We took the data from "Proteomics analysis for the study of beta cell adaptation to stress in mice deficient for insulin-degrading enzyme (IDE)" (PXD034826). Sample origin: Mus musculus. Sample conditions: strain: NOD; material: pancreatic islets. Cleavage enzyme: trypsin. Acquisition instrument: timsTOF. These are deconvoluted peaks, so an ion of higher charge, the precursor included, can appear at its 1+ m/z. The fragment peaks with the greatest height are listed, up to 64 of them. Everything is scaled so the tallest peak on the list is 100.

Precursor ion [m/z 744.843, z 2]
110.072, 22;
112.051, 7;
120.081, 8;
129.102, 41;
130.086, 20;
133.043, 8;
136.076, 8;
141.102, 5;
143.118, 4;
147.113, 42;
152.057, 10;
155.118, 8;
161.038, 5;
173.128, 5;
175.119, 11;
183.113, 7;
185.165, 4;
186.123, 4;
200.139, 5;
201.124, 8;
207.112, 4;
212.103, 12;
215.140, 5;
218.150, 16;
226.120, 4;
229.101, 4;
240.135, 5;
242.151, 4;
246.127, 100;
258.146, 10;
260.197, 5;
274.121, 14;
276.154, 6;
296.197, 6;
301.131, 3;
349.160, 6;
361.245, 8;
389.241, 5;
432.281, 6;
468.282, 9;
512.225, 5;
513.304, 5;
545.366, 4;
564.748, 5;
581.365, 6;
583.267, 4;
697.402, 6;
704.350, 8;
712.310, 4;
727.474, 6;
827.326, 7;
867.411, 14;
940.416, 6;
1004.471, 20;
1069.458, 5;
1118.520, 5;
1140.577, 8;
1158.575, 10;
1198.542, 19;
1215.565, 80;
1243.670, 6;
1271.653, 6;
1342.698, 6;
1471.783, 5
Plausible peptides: {"C[Carbamidomethyl]IPNHYAEDLEK": "99%"}
Mods: carbamidomethylation on C1 | Calculated mass: 1487.6715 Da | Explained intensity: 64% | Backbone bonds with an ion: 8 of 11 | Taxon: Mus musculus | Neutral mass: 1487.671 Da | Cleavage: one end was not made by the enzyme
Interpreted peaks: a2 at 246.127, y10 at 1215.565, y1 at 147.113, y1-H2O at 129.102, imm. H at 110.072, y8 at 1004.471, y1-NH3 at 130.086, y10-NH3 at 1198.542, y7 at 867.411, b2 at 274.121, int PN at 212.103, y2-H2O at 258.146, y6 at 704.350, a1 at 133.043, imm. Y at 136.076, y2 at 276.154, int PNH at 349.160, y3 at 389.241, int PNHY at 512.225, y9 at 1118.520, int PNHYA at 583.267, int PNHYAE at 712.310, int HY at 301.131